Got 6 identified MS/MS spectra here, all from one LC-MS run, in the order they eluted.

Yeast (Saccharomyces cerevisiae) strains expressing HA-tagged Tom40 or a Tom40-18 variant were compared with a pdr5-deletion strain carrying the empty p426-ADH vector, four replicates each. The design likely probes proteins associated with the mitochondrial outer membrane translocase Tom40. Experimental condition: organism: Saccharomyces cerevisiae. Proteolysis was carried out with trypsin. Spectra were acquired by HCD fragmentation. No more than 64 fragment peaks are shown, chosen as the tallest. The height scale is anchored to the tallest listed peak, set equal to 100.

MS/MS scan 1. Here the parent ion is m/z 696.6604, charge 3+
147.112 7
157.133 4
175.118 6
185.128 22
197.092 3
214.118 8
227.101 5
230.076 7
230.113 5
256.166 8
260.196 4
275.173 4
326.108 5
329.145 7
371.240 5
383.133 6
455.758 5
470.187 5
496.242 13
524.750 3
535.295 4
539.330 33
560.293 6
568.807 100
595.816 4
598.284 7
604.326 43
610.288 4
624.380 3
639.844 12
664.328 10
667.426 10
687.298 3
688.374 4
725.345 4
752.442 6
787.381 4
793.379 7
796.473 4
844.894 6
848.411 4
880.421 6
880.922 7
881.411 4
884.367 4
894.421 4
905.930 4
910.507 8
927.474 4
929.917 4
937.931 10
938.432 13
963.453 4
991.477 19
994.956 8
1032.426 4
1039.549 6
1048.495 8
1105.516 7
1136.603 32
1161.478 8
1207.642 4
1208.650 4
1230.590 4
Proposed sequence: VNDADNTKEDSM[+15.9949]GANHILK, 0.90
Formula: C84H138N26O34S; Calculated monoisotopic mass: 2086.9589 Da
Ions assigned: 147.112 (y_1); 197.092 (b_2-NH3); 214.118 (b_2); 260.196 (y_2); 329.145 (b_3); 624.380 (y_5); 752.442 (y_7); 787.381 (y_14++); 844.894 (y_15++); 848.411 (y_16-CH4SO++); 880.421 (y_16++); 880.922 (y_16++ M+1); 905.930 (y_17-CH4SO++); 937.931 (y_17++); 938.432 (y_17++ M+1); 994.956 (y_18++); 1230.590 (y_11)
Probably co-isolated: GDGGGGPTEEM[+15.9949]LQK/2 at m/z 696.31, with 230.076 (b_3); 275.173 (y_2); 664.328 (y_5); 793.379 (y_6); 894.421 (y_7); 991.477 (y_8); 1048.495 (y_9); 1105.516 (y_10)

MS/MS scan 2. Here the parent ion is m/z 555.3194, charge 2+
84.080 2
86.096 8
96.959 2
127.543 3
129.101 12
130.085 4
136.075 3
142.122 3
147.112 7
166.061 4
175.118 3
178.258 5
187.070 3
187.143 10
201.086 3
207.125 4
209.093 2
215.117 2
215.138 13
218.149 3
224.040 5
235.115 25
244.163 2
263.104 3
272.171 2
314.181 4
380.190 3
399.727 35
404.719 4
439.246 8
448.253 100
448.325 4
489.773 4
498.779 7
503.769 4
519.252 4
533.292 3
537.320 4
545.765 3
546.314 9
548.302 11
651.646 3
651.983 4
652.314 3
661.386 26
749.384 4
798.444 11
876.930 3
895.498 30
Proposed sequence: ITPHLTASAAK, 0.99
Formula: C49H84N14O15; Calculated monoisotopic mass: 1108.6241 Da
Ions assigned: 84.080 (K-NH3 immonium); 86.096 (L/I immonium); 129.101 (y_1-H2O); 130.085 (y_1-NH3); 147.112 (y_1); 187.143 (a_2); 215.138 (b_2); 218.149 (y_2); 399.727 (y_8++); 439.246 (y_9-H2O++); 448.253 (y_9++); 489.773 (y_10-H2O++); 498.779 (y_10++); 546.314 (p-H2O++); 548.302 (y_6); 661.386 (y_7); 798.444 (y_8); 895.498 (y_9)

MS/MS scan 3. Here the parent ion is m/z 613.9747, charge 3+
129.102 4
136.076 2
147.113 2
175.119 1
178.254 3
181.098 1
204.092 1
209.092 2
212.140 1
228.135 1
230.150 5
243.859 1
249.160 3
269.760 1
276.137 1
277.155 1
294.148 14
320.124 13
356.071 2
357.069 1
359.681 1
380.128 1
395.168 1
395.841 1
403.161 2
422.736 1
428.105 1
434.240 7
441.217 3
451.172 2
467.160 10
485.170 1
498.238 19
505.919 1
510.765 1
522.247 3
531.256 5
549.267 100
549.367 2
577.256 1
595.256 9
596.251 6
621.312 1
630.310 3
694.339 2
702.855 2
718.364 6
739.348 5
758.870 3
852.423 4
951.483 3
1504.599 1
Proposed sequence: [-17.0265]-QPVQQQQSSKPNFGAGR, 0.90
Formula: C78H122N26O26; Calculated monoisotopic mass: 1838.9024 Da
Ions assigned: 175.119 (y_1); 181.098 (a_2); 209.092 (b_2); 359.681 (y_7++); 510.765 (y_10++); 621.312 (y_6); 630.310 (y_12-NH3++); 694.339 (y_13-NH3++); 702.855 (y_13++); 718.364 (y_7)

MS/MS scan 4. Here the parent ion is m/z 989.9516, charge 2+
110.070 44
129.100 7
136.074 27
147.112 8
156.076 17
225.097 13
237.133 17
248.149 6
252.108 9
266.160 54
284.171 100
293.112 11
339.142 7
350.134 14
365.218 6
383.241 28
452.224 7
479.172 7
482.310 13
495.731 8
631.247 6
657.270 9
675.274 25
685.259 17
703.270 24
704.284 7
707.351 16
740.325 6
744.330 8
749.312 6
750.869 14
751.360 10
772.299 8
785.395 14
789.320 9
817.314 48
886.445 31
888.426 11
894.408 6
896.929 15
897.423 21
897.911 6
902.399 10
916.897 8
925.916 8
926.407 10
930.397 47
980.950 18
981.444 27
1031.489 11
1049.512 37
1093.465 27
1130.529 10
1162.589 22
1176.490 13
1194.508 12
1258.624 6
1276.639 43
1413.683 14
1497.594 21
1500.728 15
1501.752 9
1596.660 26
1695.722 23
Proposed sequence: ADYESHNLYTC[+71.0371]EVVHK, 0.90
Ions assigned: 110.070 (H immonium); 136.074 (Y immonium); 147.112 (y_1); 225.097 (int SH); 237.133 (int VH); 252.108 (int HN); 266.160 (y_2-H2O); 284.171 (y_2); 293.112 (int YE); 339.142 (int SHN); 350.134 (b_3); 383.241 (y_3); 452.224 (int SHNL); 479.172 (b_4); 482.310 (y_4); 675.274 (a_6); 685.259 (b_6-H2O); 703.270 (b_6); 707.351 (y_11++); 749.312 (b_12++); 750.869 (y_12++); 785.395 (y_6); 789.320 (a_7); 817.314 (b_7); 886.445 (y_7); 896.929 (y_14++); 897.423 (y_14++ M+1); 902.399 (a_8); 916.897 (b_15++); 930.397 (b_8); 980.950 (p-H2O++); 981.444 (p-NH3++); 1031.489 (y_8-H2O); 1049.512 (y_8); 1093.465 (b_9); 1162.589 (y_9); 1176.490 (b_10-H2O); 1194.508 (b_10); 1258.624 (y_10-H2O); 1276.639 (y_10); 1413.683 (y_11); 1497.594 (b_12); 1500.728 (y_12); 1596.660 (b_13); 1695.722 (b_14)

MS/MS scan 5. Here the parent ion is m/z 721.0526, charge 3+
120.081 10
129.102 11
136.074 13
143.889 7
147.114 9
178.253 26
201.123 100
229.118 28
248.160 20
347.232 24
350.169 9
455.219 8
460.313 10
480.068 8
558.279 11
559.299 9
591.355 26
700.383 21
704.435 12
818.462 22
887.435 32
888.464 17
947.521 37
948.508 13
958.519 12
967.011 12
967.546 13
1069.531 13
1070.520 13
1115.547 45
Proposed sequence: DISNTKVELDVENLMIVTK, 0.99
Formula: C93H161N23O33S; Calculated monoisotopic mass: 2160.1348 Da
Ions assigned: 129.102 (y_1-H2O); 147.114 (y_1); 201.123 (a_2); 229.118 (b_2); 248.160 (y_2); 347.232 (y_3); 460.313 (y_4); 558.279 (b_10++); 591.355 (y_5); 704.435 (y_6); 887.435 (b_8); 947.521 (y_8); 948.508 (b_17-H2O++); 958.519 (y_17-NH3++); 967.011 (y_17++); 1115.547 (b_10)

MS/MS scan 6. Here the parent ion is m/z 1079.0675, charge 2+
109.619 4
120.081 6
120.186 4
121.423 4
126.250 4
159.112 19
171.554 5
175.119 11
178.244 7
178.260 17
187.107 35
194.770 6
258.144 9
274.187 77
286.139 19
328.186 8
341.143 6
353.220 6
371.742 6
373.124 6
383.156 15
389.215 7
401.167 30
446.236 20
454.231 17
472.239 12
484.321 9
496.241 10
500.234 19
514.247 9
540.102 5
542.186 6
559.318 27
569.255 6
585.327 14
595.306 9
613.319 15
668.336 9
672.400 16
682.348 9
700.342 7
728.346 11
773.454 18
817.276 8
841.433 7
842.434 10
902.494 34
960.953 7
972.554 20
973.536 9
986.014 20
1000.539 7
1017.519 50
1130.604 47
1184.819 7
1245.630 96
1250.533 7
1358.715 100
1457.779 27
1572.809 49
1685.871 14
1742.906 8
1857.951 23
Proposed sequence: SVIDGLDVLDLDETILGDVR, 0.99
Formula: C93H157N23O35; Calculated monoisotopic mass: 2156.1212 Da
Ions assigned: 159.112 (a_2); 175.119 (y_1); 187.107 (b_2); 274.187 (y_2); 286.139 (int IDG); 328.186 (int VID); 389.215 (y_3); 401.167 (int DGLD); 446.236 (y_4); 454.231 (b_5-H2O); 472.239 (b_5); 559.318 (y_5); 585.327 (b_6); 672.400 (y_6); 682.348 (b_7-H2O); 700.342 (b_7); 773.454 (y_7); 902.494 (y_8); 986.014 (y_18++); 1017.519 (y_9); 1130.604 (y_10); 1245.630 (y_11); 1358.715 (y_12); 1457.779 (y_13); 1572.809 (y_14); 1742.906 (y_16); 1857.951 (y_17)